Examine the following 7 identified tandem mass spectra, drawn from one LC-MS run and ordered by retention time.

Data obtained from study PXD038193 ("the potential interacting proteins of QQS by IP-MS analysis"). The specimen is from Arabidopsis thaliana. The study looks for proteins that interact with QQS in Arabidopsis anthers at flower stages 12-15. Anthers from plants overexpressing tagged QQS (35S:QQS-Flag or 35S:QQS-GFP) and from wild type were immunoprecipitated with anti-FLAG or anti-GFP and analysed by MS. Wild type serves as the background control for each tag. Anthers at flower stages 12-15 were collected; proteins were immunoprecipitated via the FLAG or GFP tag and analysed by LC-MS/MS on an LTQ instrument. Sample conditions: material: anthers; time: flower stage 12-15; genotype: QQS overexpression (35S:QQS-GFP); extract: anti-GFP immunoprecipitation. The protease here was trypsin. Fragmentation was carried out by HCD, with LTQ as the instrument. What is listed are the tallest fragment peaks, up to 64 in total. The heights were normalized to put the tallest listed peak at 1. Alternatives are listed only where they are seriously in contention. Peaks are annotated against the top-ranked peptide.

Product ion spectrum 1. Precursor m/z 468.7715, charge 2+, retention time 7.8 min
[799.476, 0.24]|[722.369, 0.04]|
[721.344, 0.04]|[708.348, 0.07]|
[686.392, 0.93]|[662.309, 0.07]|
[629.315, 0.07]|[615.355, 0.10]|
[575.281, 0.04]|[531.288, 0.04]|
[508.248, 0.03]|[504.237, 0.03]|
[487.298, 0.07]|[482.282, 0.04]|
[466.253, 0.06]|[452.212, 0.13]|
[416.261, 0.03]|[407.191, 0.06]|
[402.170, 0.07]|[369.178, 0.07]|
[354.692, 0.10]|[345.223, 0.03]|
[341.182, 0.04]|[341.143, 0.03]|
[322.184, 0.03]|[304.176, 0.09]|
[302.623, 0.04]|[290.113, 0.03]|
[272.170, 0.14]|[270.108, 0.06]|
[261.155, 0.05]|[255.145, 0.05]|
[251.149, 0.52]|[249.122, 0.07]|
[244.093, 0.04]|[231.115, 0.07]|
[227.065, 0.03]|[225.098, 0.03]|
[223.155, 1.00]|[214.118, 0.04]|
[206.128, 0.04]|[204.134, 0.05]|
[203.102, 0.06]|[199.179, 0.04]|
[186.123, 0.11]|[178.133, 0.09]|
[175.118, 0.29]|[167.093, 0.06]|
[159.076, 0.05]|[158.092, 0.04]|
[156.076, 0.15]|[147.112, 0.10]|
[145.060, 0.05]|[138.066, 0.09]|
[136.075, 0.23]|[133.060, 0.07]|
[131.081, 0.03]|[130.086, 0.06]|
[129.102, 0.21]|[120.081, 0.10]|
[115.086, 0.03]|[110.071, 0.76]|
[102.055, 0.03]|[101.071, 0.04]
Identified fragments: 223.155: a2, 686.392: y7, 110.071: imm. H, 251.149: b2, 175.118: y1, 799.476: y8, 615.355: y6, 304.176: b3-H2O, 487.298: y5, 214.118: int(AAA), 158.092: y1-NH3, 101.071: imm. Q, 345.223: y3, 322.184: b3, 416.261: y4
Sequences that fit:
* HIAQAAAVR (prob. 99%)
Monoisotopic mass: 935.5301 Da | Share of listed intensity explained: 56% | Neutral mass: 935.528 Da

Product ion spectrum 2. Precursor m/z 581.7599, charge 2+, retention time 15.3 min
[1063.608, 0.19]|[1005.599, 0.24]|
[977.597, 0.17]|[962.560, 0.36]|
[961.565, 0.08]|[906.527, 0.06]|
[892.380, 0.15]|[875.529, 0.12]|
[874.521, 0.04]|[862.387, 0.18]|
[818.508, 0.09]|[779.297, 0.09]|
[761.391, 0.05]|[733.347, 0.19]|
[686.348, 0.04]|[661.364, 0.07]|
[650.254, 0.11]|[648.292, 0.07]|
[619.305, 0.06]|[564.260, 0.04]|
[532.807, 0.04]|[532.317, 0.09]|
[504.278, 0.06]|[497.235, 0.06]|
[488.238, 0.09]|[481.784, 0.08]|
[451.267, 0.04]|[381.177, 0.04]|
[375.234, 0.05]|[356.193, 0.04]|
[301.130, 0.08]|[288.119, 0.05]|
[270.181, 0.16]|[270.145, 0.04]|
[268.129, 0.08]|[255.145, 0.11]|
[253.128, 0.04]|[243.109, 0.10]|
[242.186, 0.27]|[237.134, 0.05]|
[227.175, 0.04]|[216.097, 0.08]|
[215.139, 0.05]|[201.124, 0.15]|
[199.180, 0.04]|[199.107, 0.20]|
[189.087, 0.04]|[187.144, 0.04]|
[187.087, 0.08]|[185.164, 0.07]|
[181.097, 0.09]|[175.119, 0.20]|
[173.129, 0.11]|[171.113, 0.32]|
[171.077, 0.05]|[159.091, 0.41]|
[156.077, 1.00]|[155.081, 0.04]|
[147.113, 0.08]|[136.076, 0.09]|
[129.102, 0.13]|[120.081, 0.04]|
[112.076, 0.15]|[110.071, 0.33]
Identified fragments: 159.091: imm. W, 175.119: y1, 733.347: y6, 862.387: y7, 301.130: b3, 619.305: y5, 504.278: y4, 375.234: y3
Sequences that fit:
* GGWENDETVR (prob. 99%)
Monoisotopic mass: 1161.5051 Da | Share of listed intensity explained: 16% | Neutral mass: 1161.505 Da

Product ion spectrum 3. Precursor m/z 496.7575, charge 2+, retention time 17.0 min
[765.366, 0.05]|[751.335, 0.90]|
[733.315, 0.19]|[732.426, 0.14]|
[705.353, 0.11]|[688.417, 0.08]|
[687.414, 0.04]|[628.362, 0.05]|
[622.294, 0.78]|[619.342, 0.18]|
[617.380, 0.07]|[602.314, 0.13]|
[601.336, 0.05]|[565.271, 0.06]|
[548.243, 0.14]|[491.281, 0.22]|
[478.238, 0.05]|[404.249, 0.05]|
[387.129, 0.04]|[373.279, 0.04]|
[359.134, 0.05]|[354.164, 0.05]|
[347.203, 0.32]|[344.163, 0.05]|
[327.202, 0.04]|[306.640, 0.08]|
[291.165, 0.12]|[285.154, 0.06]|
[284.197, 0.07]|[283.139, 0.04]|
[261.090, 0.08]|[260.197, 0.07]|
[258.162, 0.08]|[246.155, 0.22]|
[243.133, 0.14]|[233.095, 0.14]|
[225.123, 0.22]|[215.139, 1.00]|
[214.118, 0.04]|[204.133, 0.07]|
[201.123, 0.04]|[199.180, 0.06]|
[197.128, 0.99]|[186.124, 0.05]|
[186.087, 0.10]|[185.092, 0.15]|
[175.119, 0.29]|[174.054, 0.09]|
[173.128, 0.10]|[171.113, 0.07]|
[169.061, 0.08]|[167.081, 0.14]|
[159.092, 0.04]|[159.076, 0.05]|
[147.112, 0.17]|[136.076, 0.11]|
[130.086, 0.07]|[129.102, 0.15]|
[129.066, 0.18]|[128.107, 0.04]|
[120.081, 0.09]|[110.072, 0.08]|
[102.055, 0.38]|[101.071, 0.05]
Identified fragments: 102.055: a1, 491.281: y5, 619.342: y6, 147.112: y1, 129.102: y1-H2O, 732.426: y7, 233.095: a2, 602.314: y6-NH3, 291.165: y3, 261.090: b2, 130.086: y1-NH3, 404.249: y4, 101.071: imm. Q
Sequences that fit:
* EMIQSLGSK (prob. 99%)
Monoisotopic mass: 991.5008 Da | Share of listed intensity explained: 19% | Neutral mass: 991.500 Da

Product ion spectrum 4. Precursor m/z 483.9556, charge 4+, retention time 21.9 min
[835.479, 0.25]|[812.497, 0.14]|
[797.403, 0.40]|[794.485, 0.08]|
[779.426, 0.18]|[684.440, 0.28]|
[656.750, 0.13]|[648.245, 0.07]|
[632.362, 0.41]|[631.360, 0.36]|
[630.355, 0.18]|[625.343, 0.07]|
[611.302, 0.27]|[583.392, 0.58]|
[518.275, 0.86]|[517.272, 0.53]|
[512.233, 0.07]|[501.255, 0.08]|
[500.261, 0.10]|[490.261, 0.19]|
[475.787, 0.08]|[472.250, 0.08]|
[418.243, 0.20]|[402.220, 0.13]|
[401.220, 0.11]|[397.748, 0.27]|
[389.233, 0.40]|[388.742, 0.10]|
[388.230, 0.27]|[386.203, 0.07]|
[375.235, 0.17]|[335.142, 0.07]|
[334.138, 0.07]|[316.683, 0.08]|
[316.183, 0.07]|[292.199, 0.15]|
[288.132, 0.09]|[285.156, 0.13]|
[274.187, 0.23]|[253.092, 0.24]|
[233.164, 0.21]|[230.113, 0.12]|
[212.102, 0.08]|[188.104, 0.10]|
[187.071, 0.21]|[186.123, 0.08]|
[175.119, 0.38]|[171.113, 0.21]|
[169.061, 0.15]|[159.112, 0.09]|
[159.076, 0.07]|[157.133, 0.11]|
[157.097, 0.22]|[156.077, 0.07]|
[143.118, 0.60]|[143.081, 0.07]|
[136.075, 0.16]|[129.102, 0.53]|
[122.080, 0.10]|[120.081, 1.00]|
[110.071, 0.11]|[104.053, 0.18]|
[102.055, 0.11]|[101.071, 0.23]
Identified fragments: 175.119: y1, 253.092: b2, 274.187: y2, 490.261: y4, 104.053: imm. M, 375.235: y3, 656.750: b10++, 110.071: imm. H, 102.055: imm. E, 472.250: y4-H2O, 648.245: b10-NH3++
Sequences that fit:
* DHSC(cam)WERPEDMDTVR (prob. 90%)
Monoisotopic mass: 1931.7890 Da | Share of listed intensity explained: 14% | Neutral mass: 1931.793 Da

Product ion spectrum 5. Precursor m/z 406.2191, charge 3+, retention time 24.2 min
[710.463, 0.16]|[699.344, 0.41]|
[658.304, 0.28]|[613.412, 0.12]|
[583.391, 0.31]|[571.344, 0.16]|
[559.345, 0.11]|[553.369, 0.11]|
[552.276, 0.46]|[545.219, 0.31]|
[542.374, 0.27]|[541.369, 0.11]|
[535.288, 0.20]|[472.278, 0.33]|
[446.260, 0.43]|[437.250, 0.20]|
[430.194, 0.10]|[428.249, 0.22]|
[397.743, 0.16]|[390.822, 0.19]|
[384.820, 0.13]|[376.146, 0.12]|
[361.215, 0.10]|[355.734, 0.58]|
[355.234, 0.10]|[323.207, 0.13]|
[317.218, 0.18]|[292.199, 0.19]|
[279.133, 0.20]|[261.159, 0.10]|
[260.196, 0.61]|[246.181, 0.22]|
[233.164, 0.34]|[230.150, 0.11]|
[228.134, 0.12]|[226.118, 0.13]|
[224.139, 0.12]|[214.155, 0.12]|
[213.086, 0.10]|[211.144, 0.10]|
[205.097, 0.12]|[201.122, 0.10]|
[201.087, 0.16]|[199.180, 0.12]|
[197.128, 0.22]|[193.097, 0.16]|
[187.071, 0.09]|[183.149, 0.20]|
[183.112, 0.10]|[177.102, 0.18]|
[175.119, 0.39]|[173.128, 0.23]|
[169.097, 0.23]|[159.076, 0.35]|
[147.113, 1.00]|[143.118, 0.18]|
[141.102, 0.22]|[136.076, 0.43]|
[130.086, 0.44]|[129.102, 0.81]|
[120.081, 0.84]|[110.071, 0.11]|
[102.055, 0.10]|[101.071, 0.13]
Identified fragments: 147.113: y1, 129.102: y1-H2O, 130.086: y1-NH3, 446.260: y4, 159.076: a2, 545.219: b5, 658.304: b6, 246.181: y2, 428.249: y4-H2O, 317.218: y3, 559.345: y5, 430.194: b4, 102.055: imm. E, 187.071: b2
Sequences that fit:
* DADKDIIEAVK (prob. 99%)
Monoisotopic mass: 1215.6347 Da | Share of listed intensity explained: 30% | Neutral mass: 1215.635 Da

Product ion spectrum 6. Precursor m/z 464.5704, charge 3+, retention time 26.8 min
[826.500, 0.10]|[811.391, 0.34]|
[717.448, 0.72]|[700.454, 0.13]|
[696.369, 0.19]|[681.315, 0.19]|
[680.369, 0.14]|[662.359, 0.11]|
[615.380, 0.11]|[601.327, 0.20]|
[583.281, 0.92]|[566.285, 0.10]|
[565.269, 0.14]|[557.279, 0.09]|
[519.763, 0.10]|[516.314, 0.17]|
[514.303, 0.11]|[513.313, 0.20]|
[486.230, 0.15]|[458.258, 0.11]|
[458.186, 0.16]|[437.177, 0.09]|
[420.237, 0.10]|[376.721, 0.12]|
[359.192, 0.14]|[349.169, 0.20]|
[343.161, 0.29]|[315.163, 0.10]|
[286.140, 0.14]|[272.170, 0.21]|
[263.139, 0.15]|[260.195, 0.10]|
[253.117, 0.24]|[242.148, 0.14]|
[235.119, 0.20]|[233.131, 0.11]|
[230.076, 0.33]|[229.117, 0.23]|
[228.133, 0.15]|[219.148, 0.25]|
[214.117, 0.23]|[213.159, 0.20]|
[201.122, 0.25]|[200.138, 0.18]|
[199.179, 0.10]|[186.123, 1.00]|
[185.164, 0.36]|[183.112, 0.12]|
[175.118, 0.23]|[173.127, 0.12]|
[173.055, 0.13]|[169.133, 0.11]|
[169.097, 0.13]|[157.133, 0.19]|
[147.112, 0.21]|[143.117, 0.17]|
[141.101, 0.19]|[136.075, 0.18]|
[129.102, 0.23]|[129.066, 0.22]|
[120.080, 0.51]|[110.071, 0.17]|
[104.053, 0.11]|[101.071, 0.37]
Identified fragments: 175.118: y1, 136.075: imm. Y, 110.071: imm. H, 516.314: y4, 376.721: y6++, 615.380: y5, 233.131: a2, 104.053: imm. M, 566.285: y9++, 420.237: y7++, 557.279: y9-H2O++
Sequences that fit:
* M(ox)LEYSHVEVLR (prob. 90%)
Monoisotopic mass: 1390.6915 Da | Share of listed intensity explained: 11% | Neutral mass: 1390.689 Da

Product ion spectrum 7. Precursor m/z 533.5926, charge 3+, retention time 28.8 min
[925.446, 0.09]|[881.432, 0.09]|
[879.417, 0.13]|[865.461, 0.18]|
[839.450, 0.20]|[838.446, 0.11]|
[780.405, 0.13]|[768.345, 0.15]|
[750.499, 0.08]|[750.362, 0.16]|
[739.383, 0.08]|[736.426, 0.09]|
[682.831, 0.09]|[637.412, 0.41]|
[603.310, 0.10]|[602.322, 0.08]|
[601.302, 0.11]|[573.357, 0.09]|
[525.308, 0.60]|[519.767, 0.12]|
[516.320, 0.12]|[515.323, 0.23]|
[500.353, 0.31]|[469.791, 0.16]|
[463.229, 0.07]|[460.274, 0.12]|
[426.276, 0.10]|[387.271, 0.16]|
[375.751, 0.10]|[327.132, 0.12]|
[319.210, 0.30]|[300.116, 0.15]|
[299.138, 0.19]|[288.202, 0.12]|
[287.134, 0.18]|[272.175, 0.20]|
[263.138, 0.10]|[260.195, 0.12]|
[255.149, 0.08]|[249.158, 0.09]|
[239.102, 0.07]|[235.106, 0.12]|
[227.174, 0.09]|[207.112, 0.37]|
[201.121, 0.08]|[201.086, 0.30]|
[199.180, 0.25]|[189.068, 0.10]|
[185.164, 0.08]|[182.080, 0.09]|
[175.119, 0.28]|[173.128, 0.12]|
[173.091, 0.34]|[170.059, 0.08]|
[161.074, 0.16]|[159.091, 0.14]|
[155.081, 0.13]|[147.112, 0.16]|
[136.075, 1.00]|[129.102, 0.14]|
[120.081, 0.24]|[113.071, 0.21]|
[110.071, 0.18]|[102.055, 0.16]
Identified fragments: 136.075: imm. Y, 207.112: a2, 175.119: y1, 110.071: imm. H, 235.106: b2, 519.767: y9++, 601.302: y10++, 682.831: y11++, 925.446: y8, 739.383: y6, 602.322: y5, 463.229: y8++
Sequences that fit:
* AYYYLADHDIAQR (prob. 99%)
Monoisotopic mass: 1597.7525 Da | Share of listed intensity explained: 24% | Neutral mass: 1597.756 Da
Probably co-isolated: AEEYLAELK, 2+, precursor 533.28. Ions: 147.112: y1, 201.086: b2, 260.195: y2, 460.274: y4, 573.357: y5, 736.426: y6, 865.461: y7